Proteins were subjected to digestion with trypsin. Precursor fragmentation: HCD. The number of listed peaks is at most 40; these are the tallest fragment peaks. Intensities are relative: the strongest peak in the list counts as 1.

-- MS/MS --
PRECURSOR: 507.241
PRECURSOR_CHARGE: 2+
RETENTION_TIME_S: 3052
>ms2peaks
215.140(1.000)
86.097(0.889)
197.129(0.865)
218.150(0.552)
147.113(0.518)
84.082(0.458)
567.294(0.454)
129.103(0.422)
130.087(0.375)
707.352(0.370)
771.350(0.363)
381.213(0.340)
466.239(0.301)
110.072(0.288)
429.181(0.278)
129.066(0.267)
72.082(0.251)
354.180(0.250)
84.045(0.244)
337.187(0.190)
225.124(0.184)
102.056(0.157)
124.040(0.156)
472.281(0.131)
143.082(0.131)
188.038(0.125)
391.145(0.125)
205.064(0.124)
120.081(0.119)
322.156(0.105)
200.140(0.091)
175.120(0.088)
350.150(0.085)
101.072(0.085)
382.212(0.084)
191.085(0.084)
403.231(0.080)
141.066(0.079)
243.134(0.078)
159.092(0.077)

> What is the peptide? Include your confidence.
EIGM[+15.9949]WYAK
Confidence: secure

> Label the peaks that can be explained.
84.045,imm E-18
84.082,imm K-17
86.097,imm L/I
102.056,a(1)
129.103,y(1)-18
130.087,y(1)-17
147.113,y(1)
159.092,imm W
200.140,y(2)-18
205.064,internal GM[+15.9949]
215.140,a(2)
218.150,y(2)
225.124,b(2)-18
243.134,b(2)
322.156,internal WY-28
350.150,internal WY
381.213,y(3)
391.145,internal GM[+15.9949]W
429.181,b(4)-18
567.294,y(4)
707.352,y(6)-64
771.350,y(6)

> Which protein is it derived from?
ATP-dependent DNA/RNA helicase DHX36 (DHX36, Q9H2U1), residues 61 to 68.

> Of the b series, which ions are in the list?
b2.

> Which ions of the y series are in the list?
y1, y2, y3, y4 and y6.